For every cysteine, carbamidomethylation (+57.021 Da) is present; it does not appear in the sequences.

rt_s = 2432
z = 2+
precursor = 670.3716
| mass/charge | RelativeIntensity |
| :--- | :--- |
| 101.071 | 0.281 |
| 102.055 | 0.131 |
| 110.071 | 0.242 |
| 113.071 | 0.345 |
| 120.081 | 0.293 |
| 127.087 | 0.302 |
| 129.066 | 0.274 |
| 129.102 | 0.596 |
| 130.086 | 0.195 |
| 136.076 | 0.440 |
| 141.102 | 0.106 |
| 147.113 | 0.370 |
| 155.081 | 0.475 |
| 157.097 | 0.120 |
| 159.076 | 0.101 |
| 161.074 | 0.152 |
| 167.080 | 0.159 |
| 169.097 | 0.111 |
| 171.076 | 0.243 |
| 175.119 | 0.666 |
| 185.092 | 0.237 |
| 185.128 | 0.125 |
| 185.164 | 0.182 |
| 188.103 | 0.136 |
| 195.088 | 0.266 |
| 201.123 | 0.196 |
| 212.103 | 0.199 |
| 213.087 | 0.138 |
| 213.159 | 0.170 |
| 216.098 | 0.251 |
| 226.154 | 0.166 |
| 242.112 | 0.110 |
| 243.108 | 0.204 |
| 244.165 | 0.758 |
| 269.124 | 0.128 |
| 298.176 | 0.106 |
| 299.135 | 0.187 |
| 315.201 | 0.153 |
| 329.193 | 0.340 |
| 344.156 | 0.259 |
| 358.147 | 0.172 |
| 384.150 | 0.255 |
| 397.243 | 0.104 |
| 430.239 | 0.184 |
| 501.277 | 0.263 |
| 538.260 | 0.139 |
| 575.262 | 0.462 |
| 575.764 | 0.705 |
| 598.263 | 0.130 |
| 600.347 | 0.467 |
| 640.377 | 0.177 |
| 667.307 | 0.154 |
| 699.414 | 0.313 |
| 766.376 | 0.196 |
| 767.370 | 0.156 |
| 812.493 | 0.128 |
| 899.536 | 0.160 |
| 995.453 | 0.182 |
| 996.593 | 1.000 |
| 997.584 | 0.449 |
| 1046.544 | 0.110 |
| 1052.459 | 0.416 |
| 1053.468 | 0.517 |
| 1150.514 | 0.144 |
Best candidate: GANTPSLVVATPGR
Est. probability: 0.99
Modifications: none
Chemical formula: C57H98N18O19
Matched intensity: 22%
From protein: Helicase ATP-binding domain-containing protein (PANT1444_LOCUS19023, A0A7S0I0K2)
Measured neutral mass: 1338.729 Da
Fragment annotation: 101.071 (a2), 129.066 (b2), 175.119 (y1), 243.108 (b3), 298.176 (internal PSL), 329.193 (y3), 344.156 (b4), 397.243 (internal PSLV), 430.239 (y4), 501.277 (y5), 600.347 (y6), 699.414 (y7), 812.493 (y8), 899.536 (y9)

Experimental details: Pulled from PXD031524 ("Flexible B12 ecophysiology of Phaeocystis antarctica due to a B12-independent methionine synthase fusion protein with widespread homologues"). The specimen is from Phaeocystis antarctica. The sample was digested using trypsin. Acquisition was done on Q Exactive.